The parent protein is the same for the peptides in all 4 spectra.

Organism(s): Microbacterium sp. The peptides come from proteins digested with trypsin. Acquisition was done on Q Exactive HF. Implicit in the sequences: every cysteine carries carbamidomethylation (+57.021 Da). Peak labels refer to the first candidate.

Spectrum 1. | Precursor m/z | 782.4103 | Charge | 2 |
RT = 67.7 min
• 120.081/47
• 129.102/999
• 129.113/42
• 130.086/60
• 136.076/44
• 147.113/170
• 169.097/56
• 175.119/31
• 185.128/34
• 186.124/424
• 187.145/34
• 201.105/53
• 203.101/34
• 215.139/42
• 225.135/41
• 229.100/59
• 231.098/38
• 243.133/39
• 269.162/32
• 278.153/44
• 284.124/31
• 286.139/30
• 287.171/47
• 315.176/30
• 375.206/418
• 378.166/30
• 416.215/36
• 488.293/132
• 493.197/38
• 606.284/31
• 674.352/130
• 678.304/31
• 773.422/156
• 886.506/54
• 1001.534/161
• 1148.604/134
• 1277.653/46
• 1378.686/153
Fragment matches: 120.081 imm. F, 129.102 y(1)-H2O, 130.086 y(1)-NH3, 147.113 y(1), 169.097 b(2)-NH3, 186.124 b(2), 201.105 PM-CO internal, 203.101 TE-CO internal, 215.139 EL-CO internal, 229.100 PM internal, 231.098 TE internal, 243.133 EL internal, 269.162 b(3)-H2O, 278.153 y(2), 286.139 VGE internal, 287.171 b(3), 375.206 y(3), 378.166 TEF internal, 416.215 b(4), 488.293 y(4), 674.352 y(6), 678.304 b(6), 773.422 y(7), 886.506 y(8), 1001.534 y(9), 1148.604 y(10), 1277.653 y(11), 1378.686 y(12)
Rank 1: GKTEFDIVGELPMK
P(correct): 99%

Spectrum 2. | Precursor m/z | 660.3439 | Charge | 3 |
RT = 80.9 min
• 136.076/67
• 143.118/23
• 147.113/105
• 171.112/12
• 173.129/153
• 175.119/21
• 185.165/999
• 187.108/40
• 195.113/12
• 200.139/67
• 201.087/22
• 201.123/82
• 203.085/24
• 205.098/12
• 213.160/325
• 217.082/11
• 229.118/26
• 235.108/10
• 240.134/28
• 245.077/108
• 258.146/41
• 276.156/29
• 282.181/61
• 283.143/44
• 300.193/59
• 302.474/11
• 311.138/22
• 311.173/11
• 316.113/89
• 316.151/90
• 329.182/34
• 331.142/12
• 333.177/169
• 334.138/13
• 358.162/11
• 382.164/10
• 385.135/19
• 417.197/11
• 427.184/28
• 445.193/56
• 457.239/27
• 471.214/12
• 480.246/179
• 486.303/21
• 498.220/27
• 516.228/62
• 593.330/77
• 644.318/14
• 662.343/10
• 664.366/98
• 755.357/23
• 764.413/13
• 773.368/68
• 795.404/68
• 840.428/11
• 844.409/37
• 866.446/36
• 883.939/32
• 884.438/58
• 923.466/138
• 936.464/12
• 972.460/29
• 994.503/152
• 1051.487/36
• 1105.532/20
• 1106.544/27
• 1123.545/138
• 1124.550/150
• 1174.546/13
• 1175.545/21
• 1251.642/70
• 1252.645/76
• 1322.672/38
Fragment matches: 147.113 y(1), 173.129 SL-CO internal, 185.165 a(2), 187.108 VS internal, 200.139 AK internal, 201.087 EA internal, 201.123 SL internal, 203.085 AM internal, 205.098 FG internal, 213.160 b(2), 217.082 DE-CO internal, 229.118 LD internal, 245.077 DE internal, 258.146 y(2)-H2O, 276.156 y(2), 282.181 b(3)-H2O, 300.193 b(3), 311.173 EAK-H2O internal, 316.113 DEA internal, 316.151 y(3)-NH3, 329.182 EAK internal, 331.142 AGAM internal, 333.177 y(3), 334.138 FGE internal, 358.162 LDE internal, 445.193 SLDE internal, 480.246 y(4), 593.330 y(5), 664.366 y(6), 795.404 y(7), 866.446 y(8), 883.939 y(17) 2+, 884.438 y(17) 2+ M+1, 923.466 y(9), 994.503 y(10), 1105.532 y(11)-H2O, 1106.544 y(11)-H2O M+1, 1123.545 y(11), 1124.550 y(11) M+1, 1251.642 y(12), 1252.645 y(12) M+1, 1322.672 y(13)
Rank 1: IVSLDEAKEAGAMALFGEK
P(correct): 99%
Looks chimeric with: GLVDGDFMPLTR (2+, m/z 660.83): 171.112 b(2), 175.119 y(1), 486.303 y(4), 764.413 y(6), 936.464 y(8), 1051.487 y(9)

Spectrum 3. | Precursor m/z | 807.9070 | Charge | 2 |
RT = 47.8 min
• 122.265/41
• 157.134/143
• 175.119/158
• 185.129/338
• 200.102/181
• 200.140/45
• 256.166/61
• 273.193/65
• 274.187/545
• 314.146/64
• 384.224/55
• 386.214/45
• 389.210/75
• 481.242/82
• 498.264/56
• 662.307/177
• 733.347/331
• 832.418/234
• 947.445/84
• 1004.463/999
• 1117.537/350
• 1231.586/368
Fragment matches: 157.134 a(2), 175.119 y(1), 185.129 b(2), 200.102 AQ internal, 256.166 b(3), 274.187 y(2), 314.146 AQN internal, 384.224 b(4), 389.210 y(3), 481.242 b(5)-NH3, 498.264 b(5), 662.307 y(6), 733.347 y(7), 832.418 y(8), 947.445 y(9), 1004.463 y(10), 1117.537 y(11), 1231.586 y(12)
Rank 1: LAAQNLGDVASADDVR
P(correct): 99%

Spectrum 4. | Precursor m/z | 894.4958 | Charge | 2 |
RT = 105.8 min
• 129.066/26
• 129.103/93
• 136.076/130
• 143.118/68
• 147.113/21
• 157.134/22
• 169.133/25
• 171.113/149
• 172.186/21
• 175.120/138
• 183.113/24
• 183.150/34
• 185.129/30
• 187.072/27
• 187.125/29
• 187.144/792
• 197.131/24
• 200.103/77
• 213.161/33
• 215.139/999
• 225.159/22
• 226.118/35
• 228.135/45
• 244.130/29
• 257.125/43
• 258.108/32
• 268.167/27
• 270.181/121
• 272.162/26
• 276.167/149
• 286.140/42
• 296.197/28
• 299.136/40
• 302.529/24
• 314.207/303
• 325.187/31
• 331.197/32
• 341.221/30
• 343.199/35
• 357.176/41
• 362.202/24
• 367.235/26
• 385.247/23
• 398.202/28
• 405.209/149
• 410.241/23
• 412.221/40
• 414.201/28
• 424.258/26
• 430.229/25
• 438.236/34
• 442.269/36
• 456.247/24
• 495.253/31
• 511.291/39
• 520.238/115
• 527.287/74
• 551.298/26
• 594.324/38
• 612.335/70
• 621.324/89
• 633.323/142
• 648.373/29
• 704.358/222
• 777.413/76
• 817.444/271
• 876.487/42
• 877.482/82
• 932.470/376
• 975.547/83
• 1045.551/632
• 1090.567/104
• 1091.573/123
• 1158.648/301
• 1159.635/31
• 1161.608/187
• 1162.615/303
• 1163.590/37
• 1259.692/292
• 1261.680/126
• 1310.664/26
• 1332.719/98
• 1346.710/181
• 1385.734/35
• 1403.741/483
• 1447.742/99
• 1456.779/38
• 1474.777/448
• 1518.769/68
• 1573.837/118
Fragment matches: 129.066 AG internal, 157.134 LA-CO internal, 175.120 y(1), 185.129 LA internal, 187.144 a(2), 197.131 b(2)-H2O, 213.161 LV internal, 215.139 b(2), 228.135 VAG internal, 276.167 y(2), 296.197 b(3)-H2O, 314.207 b(3), 367.235 b(4)-H2O, 385.247 b(4), 405.209 y(3), 424.258 b(5)-H2O, 442.269 b(5), 511.291 b(6)-H2O, 520.238 y(4), 612.335 b(7)-H2O, 633.323 y(5), 704.358 y(6), 817.444 y(7), 932.470 y(8), 1045.551 y(9), 1158.648 y(10), 1259.692 y(11), 1346.710 y(12), 1385.734 y(13)-H2O, 1403.741 y(13), 1456.779 y(14)-H2O, 1474.777 y(14), 1573.837 y(15)
Rank 1: TLVAGSTILDLALDETR
P(correct): 99%
Looks chimeric with: LGVADAVADVVETGTTLR (2+, m/z 893.98): 171.113 b(2), 270.181 b(3), 341.221 b(4), 456.247 b(5), 527.287 b(6), 648.373 y(6), 777.413 y(7), 975.547 y(9), 1161.608 y(11)

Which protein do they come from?
Alanine--tRNA ligase (alaS, A0AAD3X4U3, Microbacterium maritypicum).

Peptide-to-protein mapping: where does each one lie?
GKTEFDIVGELPMK (213-226), TLVAGSTILDLALDETR (367-383), IVSLDEAKEAGAMALFGEK (637-655), LAAQNLGDVASADDVR (781-796).

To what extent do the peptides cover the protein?
66 out of 886 residues (7%).